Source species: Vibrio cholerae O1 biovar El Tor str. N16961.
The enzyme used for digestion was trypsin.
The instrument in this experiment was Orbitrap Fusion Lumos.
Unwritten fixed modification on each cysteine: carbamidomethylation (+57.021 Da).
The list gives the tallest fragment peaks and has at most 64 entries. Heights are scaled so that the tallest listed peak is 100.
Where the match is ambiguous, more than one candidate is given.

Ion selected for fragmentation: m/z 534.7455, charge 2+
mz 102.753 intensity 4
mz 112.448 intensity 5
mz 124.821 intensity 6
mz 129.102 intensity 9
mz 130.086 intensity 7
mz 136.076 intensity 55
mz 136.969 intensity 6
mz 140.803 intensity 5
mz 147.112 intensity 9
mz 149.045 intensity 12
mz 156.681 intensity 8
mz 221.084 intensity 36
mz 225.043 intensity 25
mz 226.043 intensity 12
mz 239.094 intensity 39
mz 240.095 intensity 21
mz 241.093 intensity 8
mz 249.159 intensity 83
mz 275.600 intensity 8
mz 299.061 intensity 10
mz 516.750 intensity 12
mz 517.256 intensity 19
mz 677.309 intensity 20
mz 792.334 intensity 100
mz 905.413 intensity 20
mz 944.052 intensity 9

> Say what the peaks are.
y1 147.112
y6 677.309
y7 792.334
y8 905.413
y1-18 129.102
y1-17 130.086
a2 249.159
immonium Y 136.076

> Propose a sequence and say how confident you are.
YIDTNGEEK (confidence 99%)

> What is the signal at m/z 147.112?
The peak at m/z 147.112 belongs to y1, i.e. the last residue (K), charge 1+.

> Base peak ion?
The peak at m/z 792.334 is y7: the last 7 residues (DTNGEEK), charge 1+.